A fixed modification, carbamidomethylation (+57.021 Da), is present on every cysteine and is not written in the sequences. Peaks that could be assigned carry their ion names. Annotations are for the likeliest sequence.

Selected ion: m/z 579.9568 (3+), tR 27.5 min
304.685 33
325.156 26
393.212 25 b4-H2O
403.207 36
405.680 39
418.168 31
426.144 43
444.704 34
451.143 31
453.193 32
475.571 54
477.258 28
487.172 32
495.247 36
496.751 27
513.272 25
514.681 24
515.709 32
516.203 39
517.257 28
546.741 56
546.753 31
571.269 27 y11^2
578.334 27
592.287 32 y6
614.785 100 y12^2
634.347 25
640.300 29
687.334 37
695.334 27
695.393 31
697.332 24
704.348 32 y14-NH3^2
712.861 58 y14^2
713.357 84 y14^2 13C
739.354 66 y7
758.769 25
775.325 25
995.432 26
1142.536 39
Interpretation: EALPVSHGAHFSGDVSK (prob. 0.85)
PTMs: none; Precursor mass error: +0.2 ppm; Protein: Exportin-T (XPOT, O43592); Termini: one end was not made by the enzyme; Residues whose order the peaks leave open: E1-L3, P4-V5, H7-H10, S12-K17

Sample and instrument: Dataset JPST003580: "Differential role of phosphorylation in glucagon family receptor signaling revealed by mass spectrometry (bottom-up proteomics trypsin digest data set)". The sample is from Homo sapiens. Sample details: strain: FreeStyle 293-F; material: cells; treatment: vehicle (DMSO); time: 10 min. The proteins were cleaved with trypsin.